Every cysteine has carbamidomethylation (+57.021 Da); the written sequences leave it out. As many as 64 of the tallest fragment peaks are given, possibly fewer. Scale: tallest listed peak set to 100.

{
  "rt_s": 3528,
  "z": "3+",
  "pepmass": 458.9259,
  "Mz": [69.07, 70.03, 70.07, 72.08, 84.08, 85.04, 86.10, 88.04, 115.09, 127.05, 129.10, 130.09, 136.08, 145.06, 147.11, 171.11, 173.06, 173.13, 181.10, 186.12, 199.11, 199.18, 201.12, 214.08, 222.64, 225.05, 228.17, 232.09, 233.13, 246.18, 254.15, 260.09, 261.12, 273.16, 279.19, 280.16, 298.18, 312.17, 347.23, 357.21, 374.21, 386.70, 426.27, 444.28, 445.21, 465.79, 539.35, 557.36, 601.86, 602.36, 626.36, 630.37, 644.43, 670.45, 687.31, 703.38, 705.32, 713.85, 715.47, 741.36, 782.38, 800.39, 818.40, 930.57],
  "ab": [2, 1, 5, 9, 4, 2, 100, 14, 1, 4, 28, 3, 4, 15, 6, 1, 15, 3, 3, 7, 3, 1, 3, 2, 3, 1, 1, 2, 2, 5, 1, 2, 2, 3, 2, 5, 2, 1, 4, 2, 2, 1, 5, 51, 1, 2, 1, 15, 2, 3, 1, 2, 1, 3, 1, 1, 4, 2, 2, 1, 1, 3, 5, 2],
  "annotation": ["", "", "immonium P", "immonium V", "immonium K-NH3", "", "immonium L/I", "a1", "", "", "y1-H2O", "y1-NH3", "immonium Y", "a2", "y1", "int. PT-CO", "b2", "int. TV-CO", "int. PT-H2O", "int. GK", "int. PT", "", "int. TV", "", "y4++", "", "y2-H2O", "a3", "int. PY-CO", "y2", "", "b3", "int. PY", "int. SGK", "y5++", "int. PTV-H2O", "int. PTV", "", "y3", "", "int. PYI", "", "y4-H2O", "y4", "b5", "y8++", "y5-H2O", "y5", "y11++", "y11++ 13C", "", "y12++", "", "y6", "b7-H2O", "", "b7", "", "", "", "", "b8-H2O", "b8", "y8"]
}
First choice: DGSGKPYILPTVK 99%
Share of listed intensity explained: 92%
Bonds covered: 10 of 12
Stretches of unproven order: G4-K5, P6-Y7

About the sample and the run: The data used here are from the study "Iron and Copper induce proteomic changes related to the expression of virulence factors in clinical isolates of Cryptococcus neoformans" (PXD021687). The sample derives from Cryptococcus neoformans VNI. The study asks how combined iron and copper exposure changes the cytoplasmic proteome of two clinical isolates of Cryptococcus neoformans var. grubii VNI with high and low pathogenicity. Each isolate was grown in minimal medium with or without 50 µM iron plus 500 µM copper, in four biological replicates, and the conditions were compared by label-free quantitative proteomics. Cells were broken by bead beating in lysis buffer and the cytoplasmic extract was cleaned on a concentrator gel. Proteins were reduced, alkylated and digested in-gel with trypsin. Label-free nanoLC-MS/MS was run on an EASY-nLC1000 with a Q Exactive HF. Sample conditions: strain: clinical isolate 2807 (VNI); material: cytoplasmic protein extract of yeast cells; medium: minimal medium. The proteins underwent trypsin digestion. Run on Q Exactive HF.